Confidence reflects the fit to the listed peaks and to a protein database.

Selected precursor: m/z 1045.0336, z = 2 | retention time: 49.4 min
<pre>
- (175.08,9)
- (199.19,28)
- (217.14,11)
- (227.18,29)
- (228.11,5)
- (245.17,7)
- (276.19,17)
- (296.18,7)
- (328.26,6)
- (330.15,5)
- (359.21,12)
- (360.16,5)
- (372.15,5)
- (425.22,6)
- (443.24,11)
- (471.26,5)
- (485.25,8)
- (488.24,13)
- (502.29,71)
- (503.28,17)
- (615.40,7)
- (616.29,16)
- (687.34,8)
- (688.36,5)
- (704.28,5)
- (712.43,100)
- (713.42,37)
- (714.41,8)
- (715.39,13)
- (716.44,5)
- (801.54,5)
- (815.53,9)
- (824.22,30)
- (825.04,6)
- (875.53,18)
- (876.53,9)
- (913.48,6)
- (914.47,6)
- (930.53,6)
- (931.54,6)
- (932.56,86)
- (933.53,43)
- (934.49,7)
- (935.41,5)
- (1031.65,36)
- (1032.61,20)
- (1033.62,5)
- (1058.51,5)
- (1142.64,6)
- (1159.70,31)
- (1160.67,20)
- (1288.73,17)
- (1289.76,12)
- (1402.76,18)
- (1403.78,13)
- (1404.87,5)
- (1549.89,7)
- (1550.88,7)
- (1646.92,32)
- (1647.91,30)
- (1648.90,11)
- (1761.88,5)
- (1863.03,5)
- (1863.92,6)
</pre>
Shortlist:
- ILTDPFNEQVGYPLPETR (near certain, 99%)
PTMs: none
Chemical formula: C95H145N23O30
Theoretical neutral mass: 2088.0528 Da
Intensity explained: 82%
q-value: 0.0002
Organism: Ruminiclostridium cellulolyticum
Identified fragments: 175.08 (y1); 276.19 (y2); 502.29 (y4); 615.40 (y5); 712.43 (y6); 875.53 (y7); 932.56 (y8); 1031.65 (y9); 1159.70 (y10); 1288.73 (y11); 1402.76 (y12); 1549.89 (y13); 1646.92 (y14); 824.22 (y14^2+); 1761.88 (y15); 1863.03 (y16); 227.18 (b2); 328.26 (b3); 443.24 (b4); 687.34 (b6); 801.54 (b7); 930.53 (b8); 1058.51 (b9); 485.25 (y4-NH3); 1142.64 (y10-NH3); 425.22 (b4-H2O); 913.48 (b8-NH3); 199.19 (a2); 503.28 (y4 iso1); 713.42 (y6 iso1); 876.53 (y7 iso1); 933.53 (y8 iso1); 1032.61 (y9 iso1); 1160.67 (y10 iso1); 1289.76 (y11 iso1); 1403.78 (y12 iso1); 1550.88 (y13 iso1); 1647.91 (y14 iso1); 1863.92 (y16 iso1)

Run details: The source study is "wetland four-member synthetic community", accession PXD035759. Experimental condition: organism: Ruminiclostridium cellulolyticum + Desulfovibrio vulgaris + Methanospirillum hungatei + Methanosaeta concilii; strain: H10 + Hildenborough + JF-1 + GP6; material: cells (quad-culture cell pellet); medium: modified VM medium with 10 g/L cellulose. Digestion protease: trypsin. The mass spectrometer used was LTQ Orbitrap Elite, with HCD as the fragmentation method. Fragments were measured at unit resolution, so match them within 0.5 m/z.